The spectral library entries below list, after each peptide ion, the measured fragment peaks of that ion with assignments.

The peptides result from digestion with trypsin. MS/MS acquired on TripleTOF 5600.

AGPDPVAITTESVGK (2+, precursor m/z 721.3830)
210.023,236
213.089,197
216.105,118
257.119,119
341.148,515 b4
346.029,236
376.158,157
376.203,118
537.273,236 b6
608.297,129 b7
628.282,197
685.338,169
685.867,118 y14^2+
801.447,79
834.458,419 y8
905.494,476 y9
917.436,79
1000.373,79
1004.581,118 y10
1005.538,79
1022.440,89
1101.583,157
1101.616,290 y11
1101.631,576
1117.605,79
1216.638,79 y12
1313.696,118 y13
1441.818,999
1443.765,129
Confidence in the match: secure